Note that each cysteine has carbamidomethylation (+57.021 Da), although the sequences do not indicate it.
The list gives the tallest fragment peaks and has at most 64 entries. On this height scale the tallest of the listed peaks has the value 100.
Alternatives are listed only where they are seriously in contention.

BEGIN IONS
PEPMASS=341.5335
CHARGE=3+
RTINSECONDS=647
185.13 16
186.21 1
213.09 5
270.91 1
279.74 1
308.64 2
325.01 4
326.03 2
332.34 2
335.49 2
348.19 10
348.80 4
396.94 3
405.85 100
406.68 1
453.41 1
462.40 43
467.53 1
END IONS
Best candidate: VIDHLNRR
Confidence: secure
Not ruled out: none in contention
PTMs: none | Calculated monoisotopic mass: 1021.5781 Da | Mass error: +0.5 ppm | Neutral mass: 1021.579 Da | Order taken from the database: H4-R8
Explained peaks: 185.13 is a2, 213.09 is b2, 348.19 is y5^2, 396.94 is y6-18^2, 405.85 is y6^2, 462.40 is y7^2

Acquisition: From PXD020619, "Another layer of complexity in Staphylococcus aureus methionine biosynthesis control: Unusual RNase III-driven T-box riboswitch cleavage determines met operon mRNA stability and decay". The sample derives from Staphylococcus aureus subsp. aureus str. Newman. The sample: strain: Newman; material: cells; medium: chemically defined medium without methionine; treatment: methionine addition after methionine deprivation; dose: 10 mM methionine; time: 60 min after methionine addition; method: Orbitrap Elite, label-free. Digestion was done with trypsin. These are CID spectra. Fragments were measured at unit resolution, so match them within 0.5 m/z.